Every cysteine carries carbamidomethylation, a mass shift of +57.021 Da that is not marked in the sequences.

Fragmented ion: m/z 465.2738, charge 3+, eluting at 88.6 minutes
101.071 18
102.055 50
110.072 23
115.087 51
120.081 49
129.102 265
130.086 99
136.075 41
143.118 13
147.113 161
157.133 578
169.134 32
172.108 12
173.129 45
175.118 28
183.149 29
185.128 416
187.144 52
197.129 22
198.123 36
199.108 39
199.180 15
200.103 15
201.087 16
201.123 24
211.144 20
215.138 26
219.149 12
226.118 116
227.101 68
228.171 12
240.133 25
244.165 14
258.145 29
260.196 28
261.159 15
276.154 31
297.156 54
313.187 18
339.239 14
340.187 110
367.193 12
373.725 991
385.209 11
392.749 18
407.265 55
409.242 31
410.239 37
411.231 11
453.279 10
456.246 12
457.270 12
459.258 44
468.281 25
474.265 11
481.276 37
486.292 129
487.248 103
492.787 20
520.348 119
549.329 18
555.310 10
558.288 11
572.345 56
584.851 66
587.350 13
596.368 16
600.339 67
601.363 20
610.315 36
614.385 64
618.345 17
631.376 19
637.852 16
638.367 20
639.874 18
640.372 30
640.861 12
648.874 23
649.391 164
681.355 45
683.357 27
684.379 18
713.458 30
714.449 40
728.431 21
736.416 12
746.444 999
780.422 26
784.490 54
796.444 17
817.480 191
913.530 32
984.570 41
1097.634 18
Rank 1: PQALAEAVKPIEK
Confidence: high
Modifications: none
Chemical formula: C63H108N16O19
Calculated monoisotopic mass: 1392.7977 Da
Backbone bonds with an ion: 11 of 12
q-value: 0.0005
Order taken from the database: P10-I11
Peak identities:
  101.07 imm(Q)
  102.06 imm(E)
  129.10 y1-H2O
  130.09 y1-NH3
  147.11 y1
  198.12 a2
  226.12 b2
  258.15 y2-H2O
  276.15 y2
  297.16 b3
  392.75 y7²⁺
  410.24 b4
  453.28 a5
  457.27 y8²⁺
  468.28 y4-H2O
  481.28 b5
  486.29 y4
  492.79 y9²⁺
  549.33 y10²⁺
  584.85 y11²⁺
  596.37 y5-H2O
  610.32 b6
  614.39 y5
  639.87 y12-H2O²⁺
  640.37 y12-NH3²⁺
  648.87 y12²⁺
  681.36 b7
  713.46 y6
  780.42 b8
  784.49 y7
  913.53 y8
  984.57 y9

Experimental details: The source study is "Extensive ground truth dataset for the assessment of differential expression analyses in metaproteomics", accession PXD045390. Protein cleavage by trypsin. The spectra come from Orbitrap Exploris 480, and fragmentation was by HCD.